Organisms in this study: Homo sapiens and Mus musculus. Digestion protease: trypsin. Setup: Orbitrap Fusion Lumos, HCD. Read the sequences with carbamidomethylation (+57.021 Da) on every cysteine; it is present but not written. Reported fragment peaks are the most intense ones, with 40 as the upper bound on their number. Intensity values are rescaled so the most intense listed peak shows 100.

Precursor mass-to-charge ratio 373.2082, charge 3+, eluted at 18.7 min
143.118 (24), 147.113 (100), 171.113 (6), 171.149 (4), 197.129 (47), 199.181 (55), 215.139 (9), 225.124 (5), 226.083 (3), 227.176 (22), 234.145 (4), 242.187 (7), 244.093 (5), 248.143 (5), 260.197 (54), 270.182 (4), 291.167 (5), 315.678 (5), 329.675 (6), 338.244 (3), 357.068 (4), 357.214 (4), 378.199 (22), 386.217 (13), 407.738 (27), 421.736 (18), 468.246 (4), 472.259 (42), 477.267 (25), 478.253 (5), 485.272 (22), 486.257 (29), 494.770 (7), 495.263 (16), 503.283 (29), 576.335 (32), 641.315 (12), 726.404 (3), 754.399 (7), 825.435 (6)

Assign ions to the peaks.
ion	m/z
y1	147.113
b8^2	486.257
b4-H2O	477.267
b7^2	421.736
b6^2	386.217
b5-NH3	641.315
b6-NH3	754.399
b7-NH3	825.435
b5^2	329.675
b4^2	248.143
b4-NH3	478.253

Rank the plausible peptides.
(pyro)-QRARYLAEK [99%]

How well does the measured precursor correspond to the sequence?
Calc. m/z 373.2086, error -1.1 ppm.

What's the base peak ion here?
At m/z 147.113: y1, corresponding to the last residue (K), charge 1+.